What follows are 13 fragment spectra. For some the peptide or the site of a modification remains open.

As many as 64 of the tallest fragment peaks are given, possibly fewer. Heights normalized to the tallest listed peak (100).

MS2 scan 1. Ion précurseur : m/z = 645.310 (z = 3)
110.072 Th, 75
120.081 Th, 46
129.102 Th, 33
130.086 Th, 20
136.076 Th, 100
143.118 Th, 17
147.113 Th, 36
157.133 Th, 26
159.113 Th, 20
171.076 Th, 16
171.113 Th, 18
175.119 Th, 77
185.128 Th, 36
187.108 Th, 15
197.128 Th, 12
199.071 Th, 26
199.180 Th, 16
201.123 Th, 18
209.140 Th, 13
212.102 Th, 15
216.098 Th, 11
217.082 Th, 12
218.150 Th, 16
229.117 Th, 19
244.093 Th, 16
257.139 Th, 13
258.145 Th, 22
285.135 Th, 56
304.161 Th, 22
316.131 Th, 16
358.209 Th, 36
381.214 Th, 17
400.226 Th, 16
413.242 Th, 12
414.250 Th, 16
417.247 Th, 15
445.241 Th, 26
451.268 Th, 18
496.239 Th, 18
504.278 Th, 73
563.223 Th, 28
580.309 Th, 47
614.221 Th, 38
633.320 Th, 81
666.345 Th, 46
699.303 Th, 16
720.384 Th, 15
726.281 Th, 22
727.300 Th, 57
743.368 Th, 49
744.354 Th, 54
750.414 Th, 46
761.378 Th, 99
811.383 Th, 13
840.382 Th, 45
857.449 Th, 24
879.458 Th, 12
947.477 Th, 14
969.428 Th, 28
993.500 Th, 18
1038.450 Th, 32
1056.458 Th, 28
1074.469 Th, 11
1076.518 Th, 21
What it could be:
* ESN(+0.98)YHLLESVQESLER	highly likely
Calculated mass: 1932.9065 Da
Peak assignments: 175.119: y1, 304.161: y2, 417.247: y3, 504.278: y4, 633.320: y5, 761.378: y6, 947.477: y8, 1076.518: y9, 720.384: y12++, 217.082: b2, 1074.469: b9, 743.368: y6-H2O, 744.354: y6-NH3, 199.071: b2-H2O, 614.221: b5-H2O, 727.300: b6-H2O, 840.382: b7-H2O, 969.428: b8-H2O, 1056.458: b9-H2O, 159.113: internal SV-CO, 187.108: internal SV, 201.123: internal SL, 110.072: H immonium, 136.076: Y immonium

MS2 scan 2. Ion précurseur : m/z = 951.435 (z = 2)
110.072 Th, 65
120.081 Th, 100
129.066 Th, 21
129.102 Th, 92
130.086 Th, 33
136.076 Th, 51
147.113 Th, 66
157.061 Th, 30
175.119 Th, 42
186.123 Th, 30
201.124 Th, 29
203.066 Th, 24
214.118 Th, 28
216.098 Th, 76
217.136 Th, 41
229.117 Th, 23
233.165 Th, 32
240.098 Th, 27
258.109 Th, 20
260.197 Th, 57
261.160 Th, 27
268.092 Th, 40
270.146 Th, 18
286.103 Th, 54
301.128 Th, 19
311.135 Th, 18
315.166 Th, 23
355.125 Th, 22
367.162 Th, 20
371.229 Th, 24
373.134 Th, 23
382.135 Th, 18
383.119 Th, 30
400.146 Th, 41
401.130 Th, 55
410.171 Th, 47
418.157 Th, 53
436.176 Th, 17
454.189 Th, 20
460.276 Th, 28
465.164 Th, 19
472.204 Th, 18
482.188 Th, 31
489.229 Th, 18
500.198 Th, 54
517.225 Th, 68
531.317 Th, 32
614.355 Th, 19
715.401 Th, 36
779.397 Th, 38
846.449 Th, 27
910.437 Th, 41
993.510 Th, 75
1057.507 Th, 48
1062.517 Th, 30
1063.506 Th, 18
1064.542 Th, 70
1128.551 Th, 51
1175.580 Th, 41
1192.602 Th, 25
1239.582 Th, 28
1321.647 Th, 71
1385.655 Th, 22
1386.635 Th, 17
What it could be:
* N(+0.98)STNVEQAFMTM(+15.99)AAEIK	highly likely
Calculated mass: 1900.8547 Da
Peak assignments: 147.113: y1, 260.197: y2, 460.276: y4, 531.317: y5, 779.397: y7, 910.437: y8, 1057.507: y9, 1128.551: y10, 1385.655: y12, 203.066: b2, 418.157: b4, 517.225: b5, 129.102: y1-H2O, 130.086: y1-NH3, 371.229: y3-H2O, 614.355: y6-CH4SO, 715.401: y7-CH4SO, 993.510: y9-CH4SO, 1064.542: y10-CH4SO, 1192.602: y11-CH4SO, 1239.582: y11-NH3, 1321.647: y12-CH4SO, 286.103: b3-H2O, 400.146: b4-H2O, 401.130: b4-NH3, 500.198: b5-NH3, 489.229: a5, 315.166: internal TNV, 120.081: F immonium

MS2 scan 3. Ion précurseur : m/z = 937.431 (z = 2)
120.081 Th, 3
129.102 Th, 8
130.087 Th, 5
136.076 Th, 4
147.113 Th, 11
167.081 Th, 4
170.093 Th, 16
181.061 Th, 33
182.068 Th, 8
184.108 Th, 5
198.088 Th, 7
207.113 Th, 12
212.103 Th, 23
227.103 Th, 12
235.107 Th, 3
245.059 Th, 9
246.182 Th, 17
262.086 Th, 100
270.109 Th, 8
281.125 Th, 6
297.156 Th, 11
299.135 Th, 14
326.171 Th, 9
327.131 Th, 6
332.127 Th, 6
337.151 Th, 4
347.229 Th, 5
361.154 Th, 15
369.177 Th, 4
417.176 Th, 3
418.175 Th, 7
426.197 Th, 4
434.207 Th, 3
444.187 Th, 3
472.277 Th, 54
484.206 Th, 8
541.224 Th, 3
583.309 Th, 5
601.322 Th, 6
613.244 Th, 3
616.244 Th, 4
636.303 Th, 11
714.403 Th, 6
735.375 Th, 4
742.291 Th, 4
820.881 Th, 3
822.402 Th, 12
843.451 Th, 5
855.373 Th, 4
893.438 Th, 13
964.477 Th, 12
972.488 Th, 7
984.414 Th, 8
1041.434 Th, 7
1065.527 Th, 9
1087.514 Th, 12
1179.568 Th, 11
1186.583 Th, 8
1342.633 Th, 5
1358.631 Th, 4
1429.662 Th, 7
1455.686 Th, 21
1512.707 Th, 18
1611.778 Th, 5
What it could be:
* NM(+15.99)VGPGDVDEELEPEVK selected as M+1	almost certain
Calculated mass: 1871.8459 Da
Peak assignments: 147.113: y1, 246.182: y2, 472.277: y4, 601.322: y5, 714.403: y6, 843.451: y7, 972.488: y8, 1087.514: y9, 1186.583: y10, 1358.631: y12, 1455.686: y13, 1512.707: y14, 1611.778: y15, 262.086: b2, 361.154: b3, 418.175: b4, 129.102: y1-H2O, 130.087: y1-NH3, 583.309: y5-H2O, 198.088: b2-CH4SO, 245.059: b2-NH3, 297.156: b3-CH4SO, 212.103: internal GPG, 227.103: internal EP, 270.109: internal PGD, 326.171: internal PEV, 327.131: internal GPGD, 369.177: internal PGDV, 484.206: internal PGDVD, 613.244: internal PGDVDE

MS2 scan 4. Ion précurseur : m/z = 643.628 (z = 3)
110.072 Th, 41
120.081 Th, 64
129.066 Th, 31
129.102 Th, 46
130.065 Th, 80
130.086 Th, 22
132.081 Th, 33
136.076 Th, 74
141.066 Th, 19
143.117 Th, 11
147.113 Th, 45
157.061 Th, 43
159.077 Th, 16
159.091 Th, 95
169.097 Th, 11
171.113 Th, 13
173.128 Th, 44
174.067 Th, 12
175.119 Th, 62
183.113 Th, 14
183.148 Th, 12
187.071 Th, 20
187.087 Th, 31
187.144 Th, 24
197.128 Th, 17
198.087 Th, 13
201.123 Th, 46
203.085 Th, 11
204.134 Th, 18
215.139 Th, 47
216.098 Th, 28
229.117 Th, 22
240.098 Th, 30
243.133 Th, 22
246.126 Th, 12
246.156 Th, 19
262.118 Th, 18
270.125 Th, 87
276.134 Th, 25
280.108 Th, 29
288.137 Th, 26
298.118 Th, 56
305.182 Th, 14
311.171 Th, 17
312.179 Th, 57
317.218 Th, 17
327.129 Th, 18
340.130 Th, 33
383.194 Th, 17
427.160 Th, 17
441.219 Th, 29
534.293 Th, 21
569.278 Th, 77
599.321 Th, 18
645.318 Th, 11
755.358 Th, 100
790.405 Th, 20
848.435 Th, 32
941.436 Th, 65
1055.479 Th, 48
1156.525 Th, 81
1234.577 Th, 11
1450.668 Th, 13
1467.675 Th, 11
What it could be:
* EWEQSITNWWQEHR	almost certain
Calculated mass: 1927.8602 Da; Cleavage: one end was not made by the enzyme
Peak assignments: 175.119: y1, 312.179: y2, 441.219: y3, 569.278: y4, 755.358: y5, 941.436: y6, 1055.479: y7, 1156.525: y8, 1467.675: y11-NH3, 298.118: b2-H2O, 427.160: b3-H2O, 288.137: a2, 110.072: H immonium, 159.091: W immonium

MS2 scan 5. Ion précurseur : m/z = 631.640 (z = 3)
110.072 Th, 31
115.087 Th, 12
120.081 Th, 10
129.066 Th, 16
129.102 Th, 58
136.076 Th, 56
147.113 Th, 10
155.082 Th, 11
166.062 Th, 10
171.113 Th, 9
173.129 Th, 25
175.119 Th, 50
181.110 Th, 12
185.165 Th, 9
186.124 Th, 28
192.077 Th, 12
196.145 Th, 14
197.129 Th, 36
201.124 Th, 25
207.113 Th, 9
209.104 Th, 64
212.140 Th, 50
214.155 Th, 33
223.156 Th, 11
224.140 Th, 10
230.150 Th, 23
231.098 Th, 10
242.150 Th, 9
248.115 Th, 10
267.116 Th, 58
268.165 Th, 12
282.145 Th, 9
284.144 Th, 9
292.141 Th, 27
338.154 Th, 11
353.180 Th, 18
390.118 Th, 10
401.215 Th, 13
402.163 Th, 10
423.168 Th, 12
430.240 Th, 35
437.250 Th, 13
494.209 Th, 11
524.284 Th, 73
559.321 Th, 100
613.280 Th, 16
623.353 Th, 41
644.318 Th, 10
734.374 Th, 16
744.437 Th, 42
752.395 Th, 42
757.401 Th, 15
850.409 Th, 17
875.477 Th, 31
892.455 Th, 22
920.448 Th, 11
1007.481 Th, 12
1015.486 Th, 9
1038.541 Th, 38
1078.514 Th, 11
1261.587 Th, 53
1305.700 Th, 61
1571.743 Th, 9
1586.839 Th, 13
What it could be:
* AHT(+79.97)PTPGIYMGKPTVSR	almost certain
Calculated mass: 1891.9016 Da
Peak assignments: 175.119: y1, 559.321: y5, 744.437: y7, 875.477: y8, 1038.541: y9, 1305.700: y12, 209.104: b2, 390.118: b3, 1586.839: y15-H3PO4, 292.141: b3-H3PO4, 644.318: b7-H3PO4, 757.401: b8-H3PO4, 268.165: internal PGI, 353.180: internal PTPG, 110.072: H immonium, 136.076: Y immonium

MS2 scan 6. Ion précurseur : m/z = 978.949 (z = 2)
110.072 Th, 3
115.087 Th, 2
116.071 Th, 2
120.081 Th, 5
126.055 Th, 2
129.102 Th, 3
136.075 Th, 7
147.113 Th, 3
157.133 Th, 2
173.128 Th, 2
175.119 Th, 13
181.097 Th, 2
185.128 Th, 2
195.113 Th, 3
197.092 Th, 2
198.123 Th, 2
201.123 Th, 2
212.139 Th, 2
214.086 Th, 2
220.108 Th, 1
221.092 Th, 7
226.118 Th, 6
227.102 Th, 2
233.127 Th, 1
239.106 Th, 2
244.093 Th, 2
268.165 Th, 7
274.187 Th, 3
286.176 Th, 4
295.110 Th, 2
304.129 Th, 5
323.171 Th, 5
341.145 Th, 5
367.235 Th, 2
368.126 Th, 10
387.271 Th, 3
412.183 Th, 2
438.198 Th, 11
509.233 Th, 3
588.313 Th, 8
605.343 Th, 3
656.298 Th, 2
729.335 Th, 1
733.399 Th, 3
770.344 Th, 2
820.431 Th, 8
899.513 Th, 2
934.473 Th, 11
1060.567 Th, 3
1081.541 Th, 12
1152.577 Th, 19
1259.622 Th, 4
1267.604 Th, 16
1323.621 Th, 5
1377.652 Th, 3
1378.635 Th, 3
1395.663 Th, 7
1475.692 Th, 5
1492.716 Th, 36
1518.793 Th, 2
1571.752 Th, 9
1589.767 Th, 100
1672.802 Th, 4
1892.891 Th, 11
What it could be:
* YGM(+15.99)PPQDAFNSQW(+31.99)LVR	highly likely
Calculated mass: 1955.8836 Da
Peak assignments: 175.119: y1, 274.187: y2, 387.271: y3, 605.343: y4, 733.399: y5, 820.431: y6, 934.473: y7, 1081.541: y8, 1152.577: y9, 1267.604: y10, 1395.663: y11, 1492.716: y12, 1589.767: y13, 221.092: b2, 368.126: b3, 588.313: y4-NH3, 1377.652: y11-H2O, 1378.635: y11-NH3, 1475.692: y12-NH3, 1571.752: y13-H2O, 1672.802: y14-CH4SO, 304.129: b3-CH4SO, 195.113: internal PP, 198.123: internal PQ-CO, 226.118: internal PQ, 244.093: internal QD, 323.171: internal PPQ, 341.145: internal PQD, 412.183: internal PQDA, 438.198: internal PPQD, 509.233: internal PPQDA, 120.081: F immonium, 136.075: Y immonium

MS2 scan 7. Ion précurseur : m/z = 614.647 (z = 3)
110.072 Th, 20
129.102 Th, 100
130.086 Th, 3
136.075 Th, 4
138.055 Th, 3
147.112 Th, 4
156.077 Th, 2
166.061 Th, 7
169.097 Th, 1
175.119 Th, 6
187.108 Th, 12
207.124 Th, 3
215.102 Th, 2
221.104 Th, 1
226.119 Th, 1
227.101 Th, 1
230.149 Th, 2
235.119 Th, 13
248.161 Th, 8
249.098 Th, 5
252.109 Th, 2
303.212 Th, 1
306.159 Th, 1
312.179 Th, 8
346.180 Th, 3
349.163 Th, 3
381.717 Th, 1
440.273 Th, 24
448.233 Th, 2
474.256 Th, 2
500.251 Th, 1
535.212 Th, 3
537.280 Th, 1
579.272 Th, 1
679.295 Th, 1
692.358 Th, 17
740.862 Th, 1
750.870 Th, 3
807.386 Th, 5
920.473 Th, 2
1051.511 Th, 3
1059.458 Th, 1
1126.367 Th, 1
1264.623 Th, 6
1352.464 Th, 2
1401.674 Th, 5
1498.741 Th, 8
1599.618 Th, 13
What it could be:
* DVKPHNVMIDHDHRK selected as M+1	almost certain
Calculated mass: 1839.9162 Da
Peak assignments: 147.112: y1, 303.212: y2, 440.273: y3, 692.358: y5, 807.386: y6, 920.473: y7, 1051.511: y8, 1264.623: y10, 1498.741: y12, 500.251: y12+++, 215.102: b2, 346.180: b6++, 1401.674: b12, 129.102: y1-H2O, 130.086: y1-NH3, 740.862: y12-H2O++, 187.108: a2, 349.163: internal PHN, 448.233: internal PHNV, 579.272: internal PHNVM, 110.072: H immonium

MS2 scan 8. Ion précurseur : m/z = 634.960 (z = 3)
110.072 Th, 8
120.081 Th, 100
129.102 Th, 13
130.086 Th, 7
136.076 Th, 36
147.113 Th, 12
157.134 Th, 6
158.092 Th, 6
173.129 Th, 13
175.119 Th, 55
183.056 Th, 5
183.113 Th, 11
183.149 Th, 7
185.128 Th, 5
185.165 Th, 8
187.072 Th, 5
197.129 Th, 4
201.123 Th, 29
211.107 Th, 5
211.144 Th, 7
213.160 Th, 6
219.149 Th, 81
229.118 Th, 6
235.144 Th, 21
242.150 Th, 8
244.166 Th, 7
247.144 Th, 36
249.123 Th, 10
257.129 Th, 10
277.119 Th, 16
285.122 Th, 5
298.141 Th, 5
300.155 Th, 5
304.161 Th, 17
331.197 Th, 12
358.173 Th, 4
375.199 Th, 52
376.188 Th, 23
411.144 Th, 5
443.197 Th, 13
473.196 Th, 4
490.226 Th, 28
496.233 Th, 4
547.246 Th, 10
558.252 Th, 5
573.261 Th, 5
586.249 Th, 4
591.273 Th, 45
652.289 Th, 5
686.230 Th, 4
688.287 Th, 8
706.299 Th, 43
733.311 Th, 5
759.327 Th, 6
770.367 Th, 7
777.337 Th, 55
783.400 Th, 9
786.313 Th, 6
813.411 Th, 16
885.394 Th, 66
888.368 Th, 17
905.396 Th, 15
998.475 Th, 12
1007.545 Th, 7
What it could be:
* VFEVSLADLQADTDAER plus an aluminium ion in place of three protons (+23.958 Da), site not determined	highly likely
Source protein: Small ribosomal subunit protein eS1 (Q95V35)
Peak assignments: 175.119: y1, 304.161: y2, 375.199: y3, 490.226: y4, 591.273: y5, 706.299: y6, 777.337: y7, 905.396: y8, 247.144: b2, 586.249: b5, 770.367: b7, 885.394: b8, 998.475: b9, 158.092: y1-NH3, 358.173: y3-NH3, 473.196: y4-NH3, 573.261: y5-H2O, 688.287: y6-H2O, 759.327: y7-H2O, 888.368: y8-NH3, 558.252: y10-H2O++, 219.149: a2, 157.134: internal LA-CO, 173.129: internal SL-CO, 183.113: internal SL-H2O, 185.128: internal LA, 187.072: internal AD, 201.123: internal SL, 229.118: internal DL, 242.150: internal LQ, 300.155: internal LAD, 120.081: F immonium

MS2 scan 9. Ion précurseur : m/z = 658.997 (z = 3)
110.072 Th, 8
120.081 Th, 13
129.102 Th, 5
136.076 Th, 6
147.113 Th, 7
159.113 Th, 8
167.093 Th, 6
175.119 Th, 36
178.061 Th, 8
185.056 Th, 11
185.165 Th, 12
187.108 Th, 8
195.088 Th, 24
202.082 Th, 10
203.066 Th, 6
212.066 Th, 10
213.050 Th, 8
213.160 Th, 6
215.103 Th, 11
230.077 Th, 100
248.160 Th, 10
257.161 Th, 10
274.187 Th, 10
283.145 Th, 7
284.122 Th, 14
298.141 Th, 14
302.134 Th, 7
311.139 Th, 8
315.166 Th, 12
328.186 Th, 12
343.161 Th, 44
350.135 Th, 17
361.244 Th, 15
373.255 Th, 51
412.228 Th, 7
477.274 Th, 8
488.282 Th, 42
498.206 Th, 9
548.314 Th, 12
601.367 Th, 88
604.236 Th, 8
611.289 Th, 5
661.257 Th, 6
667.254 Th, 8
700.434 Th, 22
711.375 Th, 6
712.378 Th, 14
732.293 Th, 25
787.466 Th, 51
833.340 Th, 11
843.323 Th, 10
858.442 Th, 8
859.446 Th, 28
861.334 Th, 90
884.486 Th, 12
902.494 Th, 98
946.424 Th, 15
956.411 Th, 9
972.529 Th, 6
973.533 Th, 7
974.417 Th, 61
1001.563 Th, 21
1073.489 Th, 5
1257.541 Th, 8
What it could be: no peptide assigned

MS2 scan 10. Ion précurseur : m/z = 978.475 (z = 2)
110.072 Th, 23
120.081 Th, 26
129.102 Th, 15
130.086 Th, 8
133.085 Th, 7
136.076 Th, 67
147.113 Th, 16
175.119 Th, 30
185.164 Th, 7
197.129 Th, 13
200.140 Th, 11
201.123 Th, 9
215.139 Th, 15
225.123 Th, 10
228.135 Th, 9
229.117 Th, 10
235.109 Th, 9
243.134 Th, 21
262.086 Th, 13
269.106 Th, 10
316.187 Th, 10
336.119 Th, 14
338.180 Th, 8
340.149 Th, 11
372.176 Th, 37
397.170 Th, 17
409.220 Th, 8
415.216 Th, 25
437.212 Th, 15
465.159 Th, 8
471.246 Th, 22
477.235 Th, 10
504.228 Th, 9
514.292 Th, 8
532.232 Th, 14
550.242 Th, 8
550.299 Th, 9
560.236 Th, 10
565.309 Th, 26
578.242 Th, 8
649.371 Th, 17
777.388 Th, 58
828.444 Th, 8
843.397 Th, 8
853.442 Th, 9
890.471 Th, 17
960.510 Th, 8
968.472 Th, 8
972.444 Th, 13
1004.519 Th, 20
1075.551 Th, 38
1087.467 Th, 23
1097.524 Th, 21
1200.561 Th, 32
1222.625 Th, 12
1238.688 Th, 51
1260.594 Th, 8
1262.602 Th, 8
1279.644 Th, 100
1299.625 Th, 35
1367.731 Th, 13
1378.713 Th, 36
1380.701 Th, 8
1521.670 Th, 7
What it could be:
* ELDGYVGFANLPN(+0.98)QVYR	almost certain
Calculated mass: 1954.9425 Da
Peak assignments: 175.119: y1, 338.180: y2, 565.309: y4, 777.388: y6, 890.471: y7, 1004.519: y8, 1075.551: y9, 1222.625: y10, 1279.644: y11, 1378.713: y12, 243.134: b2, 578.242: b5, 225.123: b2-H2O, 340.149: b3-H2O, 397.170: b4-H2O, 560.236: b5-H2O, 215.139: a2, 200.140: internal NL-CO, 201.123: internal LD-CO, 228.135: internal NL, 229.117: internal LD, 336.119: internal DGY, 120.081: F immonium, 136.076: Y immonium

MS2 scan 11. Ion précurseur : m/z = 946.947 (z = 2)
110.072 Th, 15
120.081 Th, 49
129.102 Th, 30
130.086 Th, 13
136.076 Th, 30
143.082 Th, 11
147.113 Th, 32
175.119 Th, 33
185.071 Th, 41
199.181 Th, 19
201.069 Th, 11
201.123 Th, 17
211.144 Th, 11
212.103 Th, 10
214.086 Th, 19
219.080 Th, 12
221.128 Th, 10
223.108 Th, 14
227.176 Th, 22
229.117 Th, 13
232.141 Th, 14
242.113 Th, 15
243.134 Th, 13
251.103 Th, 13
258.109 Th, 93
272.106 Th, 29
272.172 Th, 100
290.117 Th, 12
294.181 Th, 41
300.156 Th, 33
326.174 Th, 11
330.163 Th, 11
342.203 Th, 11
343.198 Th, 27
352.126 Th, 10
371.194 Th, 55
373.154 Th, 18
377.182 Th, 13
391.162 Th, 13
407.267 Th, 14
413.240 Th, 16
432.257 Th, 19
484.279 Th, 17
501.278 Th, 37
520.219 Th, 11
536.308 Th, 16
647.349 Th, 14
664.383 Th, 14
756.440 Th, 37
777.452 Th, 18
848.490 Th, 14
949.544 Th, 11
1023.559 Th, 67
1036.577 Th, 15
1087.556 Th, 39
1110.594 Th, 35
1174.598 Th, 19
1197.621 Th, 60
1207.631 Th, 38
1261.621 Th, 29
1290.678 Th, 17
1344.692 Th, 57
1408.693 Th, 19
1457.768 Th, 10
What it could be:
* MSATFM(+15.99)GNSTAIQEIFK selected as M+1	highly likely
Calculated mass: 1890.8856 Da; Source protein: Tubulin beta chain (SFRICE_014920, A0A2H1VXQ4)
Peak assignments: 147.113: y1, 294.181: y2, 407.267: y3, 536.308: y4, 777.452: y6, 848.490: y7, 949.544: y8, 1036.577: y9, 1207.631: y11, 219.080: b2, 290.117: b3, 391.162: b4, 129.102: y1-H2O, 130.086: y1-NH3, 1290.678: y12-CH4SO, 201.069: b2-H2O, 272.106: b3-H2O, 373.154: b4-H2O, 520.219: b5-H2O, 371.194: internal IQE, 484.279: internal IQEI, 120.081: F immonium

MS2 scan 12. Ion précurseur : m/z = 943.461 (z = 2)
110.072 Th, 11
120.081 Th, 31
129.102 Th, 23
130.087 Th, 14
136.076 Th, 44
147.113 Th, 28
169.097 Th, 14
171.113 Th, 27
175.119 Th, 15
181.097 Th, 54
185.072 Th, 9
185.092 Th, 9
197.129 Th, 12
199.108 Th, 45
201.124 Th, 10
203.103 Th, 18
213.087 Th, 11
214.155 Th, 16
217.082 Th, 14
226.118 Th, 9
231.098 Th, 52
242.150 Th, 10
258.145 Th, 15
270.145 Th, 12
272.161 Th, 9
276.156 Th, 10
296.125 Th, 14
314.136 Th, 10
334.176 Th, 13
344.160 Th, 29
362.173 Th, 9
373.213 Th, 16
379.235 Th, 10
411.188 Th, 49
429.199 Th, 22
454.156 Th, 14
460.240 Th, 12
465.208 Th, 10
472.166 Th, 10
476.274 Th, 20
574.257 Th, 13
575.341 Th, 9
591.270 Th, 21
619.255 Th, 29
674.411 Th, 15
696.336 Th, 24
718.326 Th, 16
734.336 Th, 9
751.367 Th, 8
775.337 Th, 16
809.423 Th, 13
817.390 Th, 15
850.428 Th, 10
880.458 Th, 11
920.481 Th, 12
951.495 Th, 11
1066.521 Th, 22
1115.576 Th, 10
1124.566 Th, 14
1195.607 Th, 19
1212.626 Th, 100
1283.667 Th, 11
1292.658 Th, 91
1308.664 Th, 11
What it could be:
* ESDTGLAPPALW(+15.99)DLAADK	less likely
* ESDTGLAPP(+15.99)ALWDLAADK	less likely
The fragments leave the site open.
Peak assignments for the first candidate: 147.113: y1, 1115.576: y10, 1212.626: y11, 1283.667: y12, 217.082: b2, 129.102: y1-H2O, 130.087: y1-NH3, 1195.607: y11-NH3, 472.166: b5-H2O

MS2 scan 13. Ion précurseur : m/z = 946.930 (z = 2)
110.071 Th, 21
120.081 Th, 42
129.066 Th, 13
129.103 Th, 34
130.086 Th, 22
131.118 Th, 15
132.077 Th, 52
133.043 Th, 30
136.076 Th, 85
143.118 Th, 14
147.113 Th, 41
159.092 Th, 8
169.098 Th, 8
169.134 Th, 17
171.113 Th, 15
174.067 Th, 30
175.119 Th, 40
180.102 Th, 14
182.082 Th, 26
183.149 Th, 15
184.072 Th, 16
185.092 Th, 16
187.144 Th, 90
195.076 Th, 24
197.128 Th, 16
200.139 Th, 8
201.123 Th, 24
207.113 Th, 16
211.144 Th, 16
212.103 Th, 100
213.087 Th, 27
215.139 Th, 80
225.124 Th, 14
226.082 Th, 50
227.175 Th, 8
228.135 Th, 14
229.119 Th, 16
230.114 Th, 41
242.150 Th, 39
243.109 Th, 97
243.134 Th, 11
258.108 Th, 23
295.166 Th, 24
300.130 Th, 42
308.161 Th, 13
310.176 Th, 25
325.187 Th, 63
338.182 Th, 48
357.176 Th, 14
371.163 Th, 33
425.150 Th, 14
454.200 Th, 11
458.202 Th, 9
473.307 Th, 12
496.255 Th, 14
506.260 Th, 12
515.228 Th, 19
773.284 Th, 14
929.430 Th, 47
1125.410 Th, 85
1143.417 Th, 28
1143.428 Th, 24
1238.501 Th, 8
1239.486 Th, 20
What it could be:
* NQGATC(+57.02)YM(+15.99)NSLLQTLY	highly likely
Calculated mass: 1891.8444 Da; Cleavage: one end was not made by the enzyme
Peak assignments: 182.082: y1, 295.166: y2, 243.109: b2, 300.130: b3, 371.163: b4, 1143.417: b10, 506.260: y4-H2O, 226.082: b2-NH3, 454.200: b5-H2O, 1125.410: b10-H2O, 1238.501: b11-H2O, 1239.486: b11-NH3, 212.103: internal GAT-H2O, 230.114: internal GAT, 425.150: internal TC(+57.02)Y, 133.043: C(cam) immonium, 136.076: Y immonium

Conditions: The study covers Spodoptera frugiperda and Trichoplusia ni. Cleavage enzyme: trypsin. These are deconvoluted peaks, so an ion of higher charge, the precursor included, can appear at its 1+ m/z.